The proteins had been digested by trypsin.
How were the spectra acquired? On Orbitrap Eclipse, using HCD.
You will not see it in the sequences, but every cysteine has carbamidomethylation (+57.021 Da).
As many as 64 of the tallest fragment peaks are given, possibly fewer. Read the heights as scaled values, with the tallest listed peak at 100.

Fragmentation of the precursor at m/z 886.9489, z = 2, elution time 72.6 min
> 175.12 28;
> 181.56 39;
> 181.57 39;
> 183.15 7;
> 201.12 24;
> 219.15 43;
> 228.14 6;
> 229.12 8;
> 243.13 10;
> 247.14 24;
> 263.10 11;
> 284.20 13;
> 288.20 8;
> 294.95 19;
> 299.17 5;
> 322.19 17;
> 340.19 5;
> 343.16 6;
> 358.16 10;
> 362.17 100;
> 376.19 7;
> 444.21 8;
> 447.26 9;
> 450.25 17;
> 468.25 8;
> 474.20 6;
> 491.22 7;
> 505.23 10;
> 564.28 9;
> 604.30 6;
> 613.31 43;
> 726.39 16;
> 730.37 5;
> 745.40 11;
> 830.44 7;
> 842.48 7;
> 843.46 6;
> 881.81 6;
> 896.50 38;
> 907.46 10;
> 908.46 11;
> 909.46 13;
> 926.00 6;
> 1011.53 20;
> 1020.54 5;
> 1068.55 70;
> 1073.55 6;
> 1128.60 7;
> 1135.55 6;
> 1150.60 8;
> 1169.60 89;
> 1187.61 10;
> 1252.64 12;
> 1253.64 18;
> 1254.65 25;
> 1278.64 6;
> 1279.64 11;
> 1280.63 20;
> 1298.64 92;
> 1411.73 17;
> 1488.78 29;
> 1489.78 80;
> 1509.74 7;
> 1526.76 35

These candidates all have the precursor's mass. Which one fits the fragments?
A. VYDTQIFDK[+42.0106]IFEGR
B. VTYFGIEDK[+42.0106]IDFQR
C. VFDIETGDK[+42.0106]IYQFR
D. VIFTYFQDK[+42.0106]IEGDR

C fits best. How many b and y ions match? 1 for A, 3 for B, 15 for C and 1 for D.

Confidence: confident
Fragment assignments: y1 (175.12), internal DI-CO (201.12), a2 (219.15), internal DI (229.12), internal IE (243.13), b2 (247.14), internal FD (263.10), internal K[+42.0106]I (284.20), y2 (322.19), internal GDK[+42.0106] (343.16), internal DIE (358.16), b3 (362.17), internal FDI (376.19), internal TGDK[+42.0106] (444.21), internal K[+42.0106]IY (447.26), y3 (450.25), internal FDIE (505.23), b5 (604.30), y4 (613.31), y5 (726.39), y6 (896.50), y7 (1011.53), y8 (1068.55), y9 (1169.60), y10-H2O (1280.63), y10 (1298.64), y11 (1411.73), y12 (1526.76)